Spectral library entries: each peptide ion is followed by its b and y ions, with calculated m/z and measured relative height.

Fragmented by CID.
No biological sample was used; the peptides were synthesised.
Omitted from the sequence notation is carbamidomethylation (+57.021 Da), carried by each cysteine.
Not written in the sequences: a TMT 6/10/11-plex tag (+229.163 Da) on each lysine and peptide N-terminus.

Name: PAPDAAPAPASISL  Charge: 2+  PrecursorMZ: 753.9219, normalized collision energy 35
398.260	20	b2
419.250	3	y4
587.340	64	y6
610.340	15	b4
681.377	48	b5
826.467	18	y9
920.504	100	b8
1088.594	11	b10
1109.584	21	y12
1175.626	5	b11
1288.710	2	b12

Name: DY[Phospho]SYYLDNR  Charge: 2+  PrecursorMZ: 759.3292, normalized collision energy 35
289.162	55	y2
345.197	7	b1
404.189	5	y3
517.273	7	y4
588.227	3	b2
675.259	3	b3
680.336	10	y5
838.322	13	b4
843.400	4	y6
930.432	3	y7
1001.385	24	b5
1114.470	17	b6
1173.461	6	y8
1229.496	100	b7
1343.539	7	b8

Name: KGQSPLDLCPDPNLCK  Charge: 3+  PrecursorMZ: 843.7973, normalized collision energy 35
376.276	7	y1
386.758	2	b3++
430.747	14	y5++
535.342	6	b6++
536.306	26	y2
587.428	3	b1
592.856	100	b7++
616.802	7	y8++
644.450	2	b2
649.390	36	y3
673.344	1	y9++
729.413	73	b9++
763.433	5	y4
772.508	4	b3
777.939	2	b10++
787.399	4	y11++
835.453	23	b11++
835.926	16	y12++
859.540	8	b4
860.486	81	y5
941.001	4	b13++
975.513	4	y6
997.543	3	b14++
1069.677	3	b6
1072.566	59	y7
1077.558	3	b15++
1184.704	7	b7
1232.596	8	y8
1297.788	8	b8
1345.681	14	y9
1457.819	8	b9
1460.708	1	y10
1669.898	3	b11
1670.844	3	y12

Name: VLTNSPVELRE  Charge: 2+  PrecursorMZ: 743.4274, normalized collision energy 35
304.162	3	y2
323.182	1	y5++
329.239	44	b1
415.224	5	y7++
417.246	77	y3
442.323	30	b2
472.246	2	y8++
543.370	20	b3
546.288	6	y4
579.312	3	y10++
645.357	4	y5
657.413	34	b4
669.901	76	b10++
744.445	4	b5
829.441	20	y7
841.498	2	b6
940.567	29	b7
943.484	27	y8
1044.532	54	y9
1069.609	100	b8
1157.616	80	y10
1182.693	11	b9

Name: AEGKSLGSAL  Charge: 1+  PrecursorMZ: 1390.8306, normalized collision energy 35
430.250	4	b2
487.271	2	b3
844.529	46	b4
904.567	7	y7
931.561	40	b5
961.588	53	y8
1044.645	87	b6
1090.631	28	y9
1101.667	43	b7
1188.699	59	b8
1259.736	100	b9

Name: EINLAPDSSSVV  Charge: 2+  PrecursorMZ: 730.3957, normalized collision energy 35
690.330	76	y7
699.424	24	b4
761.368	14	y8
770.461	100	b5
1243.637	5	b10

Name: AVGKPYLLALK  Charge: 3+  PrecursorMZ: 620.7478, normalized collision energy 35
188.642	1	y1++
301.207	20	b1
376.276	35	y1
393.786	27	y5++
400.276	15	b2
407.781	51	b4++
456.308	4	b5++
457.297	7	b3
489.360	42	y2
523.844	31	y7++
537.839	72	b6++
560.397	63	y3
594.381	82	b7++
650.923	100	b8++
673.481	62	y4
686.442	55	b9++
702.473	8	y8++
730.984	41	y9++
742.984	34	b10++
780.518	49	y10++
786.565	23	y5
814.555	8	b4
949.628	3	y6
1046.681	44	y7
1187.755	3	b7
1300.839	3	b8
1371.876	1	b9

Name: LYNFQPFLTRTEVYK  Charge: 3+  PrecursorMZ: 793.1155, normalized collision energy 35
343.254	19	b1
376.276	20	y1
506.318	11	b2
539.339	28	y2
563.327	7	y7++
619.869	9	y8++
620.361	20	b3
638.407	31	y3
693.403	6	y9++
741.930	35	y10++
755.424	28	b10++
767.450	28	y4
805.959	13	y11++
868.498	30	y5
870.470	46	b12++
879.493	22	y12++
895.488	52	b5
920.004	7	b13++
936.514	39	y13++
1001.535	15	b14++
1018.046	100	y14++
1024.599	4	y6
1125.646	6	y7
1139.609	11	b7
1252.693	7	b8
1353.740	2	b9
1482.852	6	y10

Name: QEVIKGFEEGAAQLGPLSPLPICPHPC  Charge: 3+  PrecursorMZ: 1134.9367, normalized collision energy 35
413.160	3	y3
440.694	1	y7++
487.271	6	b2
497.236	2	y8++
510.213	6	y4
528.845	5	b5++
557.355	4	b6++
586.340	7	b3
589.278	4	y10++
630.889	6	b7++
645.820	1	y11++
670.244	10	y5
694.347	4	y12++
695.411	11	b8++
699.424	5	b4
722.857	6	y13++
759.932	15	b9++
779.399	4	y14++
783.328	5	y6
788.443	20	b10++
823.961	33	b11++
843.429	10	y15++
859.480	22	b12++
878.947	9	y16++
880.380	36	y7
914.466	14	y17++
923.509	100	b13++
942.977	9	y18++
980.051	95	b14++
993.464	10	y8
1007.498	15	y19++
1008.562	86	b15++
1056.682	26	b5
1057.088	22	b16++
1072.019	31	y20++
1090.517	76	y9
1113.703	58	b6
1145.553	5	y21++
1157.146	37	b18++
1177.549	27	y10
1205.673	6	b19++
1260.772	5	b7
1262.215	21	b20++
1290.633	7	y11
1310.741	5	b21++
1352.693	6	y23++
1367.283	7	b22++
1387.686	19	y12
1389.814	14	b8
1409.235	5	y24++
1444.708	36	y13
1447.299	11	b23++
1458.769	5	y25++
1495.825	1	b24++
1518.857	6	b9
1523.291	5	y26++
1557.792	7	y14
1564.354	8	b25++
1575.878	2	b10
1612.881	3	b26++
1646.915	3	b11
1685.850	5	y15
1717.953	4	b12
1756.887	3	y16
1827.924	4	y17
1846.011	5	b13
1959.095	2	b14

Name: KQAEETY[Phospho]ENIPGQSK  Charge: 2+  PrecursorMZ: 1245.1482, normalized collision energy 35
376.276	3	y1
463.308	6	y2
587.428	10	b1
591.366	4	y3
648.388	4	y4
715.487	7	b2
745.441	100	y5
786.524	5	b3
787.869	1	y11++
816.390	3	b9++
858.525	10	y6
872.932	2	b10++
887.909	3	y13++
915.566	15	b4
972.568	8	y7
1044.609	12	b5
1101.610	6	y8
1145.657	5	b6
1344.640	3	y9
1388.686	2	b7
1445.688	6	y10
1517.729	7	b8
1631.772	11	b9
1744.856	51	b10
1774.810	3	y13
1898.930	1	b12

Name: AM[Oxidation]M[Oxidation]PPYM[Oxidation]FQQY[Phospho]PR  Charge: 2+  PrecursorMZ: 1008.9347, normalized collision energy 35
301.207	9	b1
448.243	35	b2
515.201	10	y3
533.215	3	y7++
595.278	53	b3
614.746	2	y8++
643.260	5	y4
692.331	6	b4
711.799	13	y10++
771.319	1	y5
789.384	2	b5
858.835	3	y12++
918.387	38	y6
952.447	35	b6
1065.422	15	y7
1099.482	17	b7
1228.486	12	y8
1246.551	15	b8
1325.538	16	y9
1374.609	8	b9
1422.591	100	y10
1502.668	10	b10
1569.627	5	y11
1716.662	5	y12
1745.698	6	b11
1842.750	1	b12

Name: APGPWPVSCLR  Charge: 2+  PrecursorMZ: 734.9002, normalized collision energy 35
288.203	3	y2
301.207	33	b1
366.197	2	y6++
448.234	2	y3
455.282	4	b3
507.763	4	y8++
535.266	5	y4
536.274	2	y9++
552.334	23	b4
584.800	19	y10++
634.334	5	y5
738.414	4	b5
835.466	1	b6
917.466	3	y7
934.535	7	b7
1014.519	9	y8
1021.567	2	b8
1071.540	6	y9
1168.593	100	y10
1181.598	3	b9
1294.682	4	b10